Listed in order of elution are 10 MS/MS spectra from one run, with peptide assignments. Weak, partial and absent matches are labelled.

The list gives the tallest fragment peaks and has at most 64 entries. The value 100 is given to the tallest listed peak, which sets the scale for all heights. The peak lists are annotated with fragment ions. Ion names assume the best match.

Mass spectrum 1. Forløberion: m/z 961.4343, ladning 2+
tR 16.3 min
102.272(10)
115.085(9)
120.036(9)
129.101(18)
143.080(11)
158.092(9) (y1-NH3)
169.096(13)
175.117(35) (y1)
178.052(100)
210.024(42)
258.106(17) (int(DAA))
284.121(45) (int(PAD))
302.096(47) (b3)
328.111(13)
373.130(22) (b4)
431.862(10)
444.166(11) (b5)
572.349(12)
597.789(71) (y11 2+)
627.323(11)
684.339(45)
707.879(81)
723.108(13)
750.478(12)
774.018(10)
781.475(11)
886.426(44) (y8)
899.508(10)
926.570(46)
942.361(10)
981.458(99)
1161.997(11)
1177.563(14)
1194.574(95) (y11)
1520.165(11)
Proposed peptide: ADDAAPADPPNPEQSAAQR via the M+1 peak
Confidence: strong, 90%
Molecular formula: C78H121N25O32 | Source protein: Sec-independent protein translocase protein TatA (tatA, Q9RJ68)

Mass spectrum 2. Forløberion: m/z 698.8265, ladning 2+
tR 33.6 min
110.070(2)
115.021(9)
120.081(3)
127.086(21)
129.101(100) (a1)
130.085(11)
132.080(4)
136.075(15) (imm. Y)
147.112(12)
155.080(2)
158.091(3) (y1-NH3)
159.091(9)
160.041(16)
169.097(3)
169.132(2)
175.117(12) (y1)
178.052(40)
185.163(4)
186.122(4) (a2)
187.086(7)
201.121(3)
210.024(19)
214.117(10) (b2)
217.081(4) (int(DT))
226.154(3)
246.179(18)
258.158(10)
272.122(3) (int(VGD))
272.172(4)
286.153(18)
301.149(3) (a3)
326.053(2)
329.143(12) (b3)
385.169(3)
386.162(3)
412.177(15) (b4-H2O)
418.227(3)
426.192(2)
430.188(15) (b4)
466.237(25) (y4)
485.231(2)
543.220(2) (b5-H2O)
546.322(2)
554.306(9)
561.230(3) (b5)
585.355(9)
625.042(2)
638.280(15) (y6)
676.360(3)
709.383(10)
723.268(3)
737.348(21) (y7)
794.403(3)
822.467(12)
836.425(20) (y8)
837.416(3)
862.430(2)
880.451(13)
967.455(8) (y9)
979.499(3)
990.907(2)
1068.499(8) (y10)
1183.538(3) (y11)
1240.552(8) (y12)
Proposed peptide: (+57.02)-VGDTMVVGDAYGR
Confidence: strong, 90%
Molecular formula: C58H93N17O21S | Source protein: Translation initiation factor IF-2 (infB, Q8CJQ8)

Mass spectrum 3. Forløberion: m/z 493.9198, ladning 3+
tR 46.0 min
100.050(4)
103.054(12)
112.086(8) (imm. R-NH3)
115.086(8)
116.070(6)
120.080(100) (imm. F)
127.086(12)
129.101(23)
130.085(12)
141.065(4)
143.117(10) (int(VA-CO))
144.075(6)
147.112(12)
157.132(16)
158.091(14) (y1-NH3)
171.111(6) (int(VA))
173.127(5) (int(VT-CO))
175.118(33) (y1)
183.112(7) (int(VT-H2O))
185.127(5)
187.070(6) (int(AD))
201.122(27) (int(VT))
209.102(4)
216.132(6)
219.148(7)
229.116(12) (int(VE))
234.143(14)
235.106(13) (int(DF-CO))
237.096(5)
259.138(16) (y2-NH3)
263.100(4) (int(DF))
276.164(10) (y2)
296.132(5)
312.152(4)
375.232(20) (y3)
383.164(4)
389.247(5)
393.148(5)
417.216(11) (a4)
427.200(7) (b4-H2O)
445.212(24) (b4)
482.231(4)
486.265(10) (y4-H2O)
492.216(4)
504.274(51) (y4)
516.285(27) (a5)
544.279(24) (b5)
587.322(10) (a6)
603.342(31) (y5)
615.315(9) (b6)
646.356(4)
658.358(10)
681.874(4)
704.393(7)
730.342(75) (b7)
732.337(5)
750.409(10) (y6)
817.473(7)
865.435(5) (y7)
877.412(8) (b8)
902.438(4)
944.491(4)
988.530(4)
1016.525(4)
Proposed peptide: (+57.02)-RGSSVADFVEVTR
Confidence: moderate, 70%
Other contenders: another sequence or form (very weak, 30%)

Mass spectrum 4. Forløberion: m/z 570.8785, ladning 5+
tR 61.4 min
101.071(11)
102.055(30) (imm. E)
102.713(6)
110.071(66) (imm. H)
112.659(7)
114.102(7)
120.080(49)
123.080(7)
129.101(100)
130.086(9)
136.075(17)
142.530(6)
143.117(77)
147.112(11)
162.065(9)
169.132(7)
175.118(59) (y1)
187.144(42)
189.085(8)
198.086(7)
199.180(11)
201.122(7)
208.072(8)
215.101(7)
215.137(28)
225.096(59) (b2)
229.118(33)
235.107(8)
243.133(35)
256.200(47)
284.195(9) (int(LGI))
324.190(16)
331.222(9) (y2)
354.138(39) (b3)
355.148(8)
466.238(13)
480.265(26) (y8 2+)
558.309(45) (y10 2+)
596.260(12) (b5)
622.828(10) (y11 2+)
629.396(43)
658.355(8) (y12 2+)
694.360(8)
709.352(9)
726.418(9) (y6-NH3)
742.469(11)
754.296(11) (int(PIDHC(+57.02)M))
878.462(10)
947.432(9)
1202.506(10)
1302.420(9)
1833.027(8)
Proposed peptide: SHEIEPIDHC(+57.02)MIAAEGVSELGIERR via the M+2 peak
Confidence: strong, 90%
Molecular formula: C119H194N36O41S2 | Source protein: Uncharacterized RNA methyltransferase SCO5901 (SCO5901, O54099)

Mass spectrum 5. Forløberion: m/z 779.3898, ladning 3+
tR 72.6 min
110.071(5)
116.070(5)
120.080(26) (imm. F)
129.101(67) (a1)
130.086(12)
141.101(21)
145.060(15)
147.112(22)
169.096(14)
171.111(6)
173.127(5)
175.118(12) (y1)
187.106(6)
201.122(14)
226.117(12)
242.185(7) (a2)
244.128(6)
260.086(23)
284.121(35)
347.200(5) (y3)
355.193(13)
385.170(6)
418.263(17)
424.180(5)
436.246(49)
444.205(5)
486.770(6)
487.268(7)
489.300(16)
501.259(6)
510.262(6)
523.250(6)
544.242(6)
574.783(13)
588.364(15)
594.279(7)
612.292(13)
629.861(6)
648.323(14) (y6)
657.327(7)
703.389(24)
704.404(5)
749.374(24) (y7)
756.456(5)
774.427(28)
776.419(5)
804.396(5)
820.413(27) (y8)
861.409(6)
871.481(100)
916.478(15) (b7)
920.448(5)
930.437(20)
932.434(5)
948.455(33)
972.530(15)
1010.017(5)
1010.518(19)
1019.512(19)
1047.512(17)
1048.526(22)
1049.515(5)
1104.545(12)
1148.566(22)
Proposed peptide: (+57.02)-VIDRFLDELDDKATTAEATR
Confidence: very weak, 30%
Other contenders: another sequence or form (moderate, 70%)

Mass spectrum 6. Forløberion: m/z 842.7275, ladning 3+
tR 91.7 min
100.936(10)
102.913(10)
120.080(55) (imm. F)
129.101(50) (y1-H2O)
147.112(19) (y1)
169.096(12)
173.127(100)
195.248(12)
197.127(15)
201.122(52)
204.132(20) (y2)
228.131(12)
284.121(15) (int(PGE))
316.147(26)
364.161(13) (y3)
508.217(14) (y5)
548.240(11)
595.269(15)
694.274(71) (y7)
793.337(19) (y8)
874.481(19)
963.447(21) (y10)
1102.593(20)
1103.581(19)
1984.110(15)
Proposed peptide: AVDGVDFEVFPGESLGLVGESGC(+57.02)GK via the M+1 peak
Confidence: strong, 90%
Molecular formula: C110H169N27O39S | Source protein: Peptide transport system ATP-binding subunit (bldKE, Q8CJS2)

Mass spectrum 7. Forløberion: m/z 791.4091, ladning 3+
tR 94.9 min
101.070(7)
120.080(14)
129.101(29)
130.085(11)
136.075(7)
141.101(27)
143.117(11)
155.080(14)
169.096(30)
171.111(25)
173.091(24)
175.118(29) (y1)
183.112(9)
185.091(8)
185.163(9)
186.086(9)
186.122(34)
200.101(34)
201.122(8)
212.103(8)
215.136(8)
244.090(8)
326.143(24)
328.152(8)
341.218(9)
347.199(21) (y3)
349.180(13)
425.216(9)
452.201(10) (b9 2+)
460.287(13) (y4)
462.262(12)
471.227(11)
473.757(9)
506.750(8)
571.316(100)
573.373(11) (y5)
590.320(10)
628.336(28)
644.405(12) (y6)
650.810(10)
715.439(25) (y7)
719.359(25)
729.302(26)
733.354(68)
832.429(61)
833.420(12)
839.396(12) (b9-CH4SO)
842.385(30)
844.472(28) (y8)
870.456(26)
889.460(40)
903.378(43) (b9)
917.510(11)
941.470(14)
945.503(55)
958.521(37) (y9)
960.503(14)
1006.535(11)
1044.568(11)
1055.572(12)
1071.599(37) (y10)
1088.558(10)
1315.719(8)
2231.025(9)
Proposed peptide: RTPGM(+15.99)TGADLAN(+0.98)VLNEAALLTAR
Confidence: weak, 50%
Other contenders: RTPGM(+15.99)TGADLANVLNEAALLTAR via the M+1 peak (very weak, 30%); RTP(+15.99)GMTGADLANVLNEAALLTAR via the M+1 peak (very weak, 10%)
Source protein: ATP-dependent zinc metalloprotease FtsH (ftsH, Q9X8I4)

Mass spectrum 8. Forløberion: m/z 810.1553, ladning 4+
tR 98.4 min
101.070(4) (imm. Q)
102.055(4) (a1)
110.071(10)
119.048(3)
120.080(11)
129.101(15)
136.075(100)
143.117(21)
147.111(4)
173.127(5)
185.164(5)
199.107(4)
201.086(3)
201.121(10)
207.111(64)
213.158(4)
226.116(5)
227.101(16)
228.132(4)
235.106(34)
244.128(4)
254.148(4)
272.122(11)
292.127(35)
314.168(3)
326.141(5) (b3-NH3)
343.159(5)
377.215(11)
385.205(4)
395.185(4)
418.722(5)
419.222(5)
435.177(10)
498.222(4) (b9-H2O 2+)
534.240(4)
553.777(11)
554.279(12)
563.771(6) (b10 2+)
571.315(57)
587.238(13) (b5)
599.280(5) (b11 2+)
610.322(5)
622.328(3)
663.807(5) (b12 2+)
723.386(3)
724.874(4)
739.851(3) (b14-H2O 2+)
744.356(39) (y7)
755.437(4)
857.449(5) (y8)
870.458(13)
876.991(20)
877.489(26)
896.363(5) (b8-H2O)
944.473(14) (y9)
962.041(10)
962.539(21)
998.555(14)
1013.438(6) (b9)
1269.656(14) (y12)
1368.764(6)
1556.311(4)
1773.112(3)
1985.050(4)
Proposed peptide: ERGEDPETVLAEVAATVAEPEVSLPEQSGAR via the M+1 peak
Confidence: strong, 90%
Molecular formula: C136H222N38O53 | Source protein: ATP-dependent RNA helicase (SCO4096, Q9RKJ0)

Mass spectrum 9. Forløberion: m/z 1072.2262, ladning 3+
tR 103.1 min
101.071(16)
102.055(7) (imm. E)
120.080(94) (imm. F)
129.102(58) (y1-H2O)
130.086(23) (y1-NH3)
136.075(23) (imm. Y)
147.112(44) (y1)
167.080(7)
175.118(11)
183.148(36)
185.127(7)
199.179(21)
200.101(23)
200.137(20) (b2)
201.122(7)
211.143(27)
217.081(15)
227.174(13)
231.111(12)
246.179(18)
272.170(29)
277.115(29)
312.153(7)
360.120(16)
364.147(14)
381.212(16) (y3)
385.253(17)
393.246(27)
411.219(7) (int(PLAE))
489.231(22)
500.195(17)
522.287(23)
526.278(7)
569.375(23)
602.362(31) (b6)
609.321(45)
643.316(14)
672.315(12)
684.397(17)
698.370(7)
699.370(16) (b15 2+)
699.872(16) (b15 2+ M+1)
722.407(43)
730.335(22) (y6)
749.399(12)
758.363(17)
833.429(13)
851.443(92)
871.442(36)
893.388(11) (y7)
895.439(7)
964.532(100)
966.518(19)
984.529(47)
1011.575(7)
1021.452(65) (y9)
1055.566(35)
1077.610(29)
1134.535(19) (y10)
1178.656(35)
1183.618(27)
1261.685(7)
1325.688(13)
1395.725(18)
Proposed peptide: KAAFALPLAEAADAGVVAEGLLLGAYSFDAYK via the M+2 peak
Confidence: strong, 90%
Molecular formula: C150H230N34O44 | Source protein: Probable cytosol aminopeptidase (pepA, Q9S2Q7)

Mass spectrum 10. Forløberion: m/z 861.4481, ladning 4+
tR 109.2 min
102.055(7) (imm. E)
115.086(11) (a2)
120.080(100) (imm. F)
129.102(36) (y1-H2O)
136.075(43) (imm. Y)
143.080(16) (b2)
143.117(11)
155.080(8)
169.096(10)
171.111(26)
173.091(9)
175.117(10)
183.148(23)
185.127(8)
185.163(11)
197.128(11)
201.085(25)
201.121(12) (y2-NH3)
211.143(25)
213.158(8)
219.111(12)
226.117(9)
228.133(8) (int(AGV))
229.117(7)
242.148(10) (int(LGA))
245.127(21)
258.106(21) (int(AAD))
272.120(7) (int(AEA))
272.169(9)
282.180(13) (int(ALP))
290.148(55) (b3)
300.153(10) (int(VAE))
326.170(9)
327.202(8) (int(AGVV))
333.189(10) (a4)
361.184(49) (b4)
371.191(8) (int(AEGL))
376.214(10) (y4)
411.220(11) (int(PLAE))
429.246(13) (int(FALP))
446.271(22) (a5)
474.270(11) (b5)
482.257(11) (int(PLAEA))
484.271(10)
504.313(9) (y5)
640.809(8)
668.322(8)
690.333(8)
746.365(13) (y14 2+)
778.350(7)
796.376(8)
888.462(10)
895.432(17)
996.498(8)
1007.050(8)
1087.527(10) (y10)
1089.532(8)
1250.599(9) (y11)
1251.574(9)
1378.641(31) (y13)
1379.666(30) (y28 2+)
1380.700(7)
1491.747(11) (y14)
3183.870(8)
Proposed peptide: AAFALPLAEAADAGVVAEGLLLGAYSFDAYKASAK via the M+1 peak
Confidence: strong, 90%
Molecular formula: C159H245N37O48 | Source protein: Probable cytosol aminopeptidase (pepA, Q9S2Q7)

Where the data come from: This one is from Streptomyces coelicolor A3(2). Sample details: strain: A3(2); material: 70S ribosome fraction; genotype: wblC deletion mutant; treatment: tetracycline; dose: 0.25 µg/ml; time: 2 h. Protein cleavage by trypsin. Mass spectrometer Q Exactive, fragmentation HCD.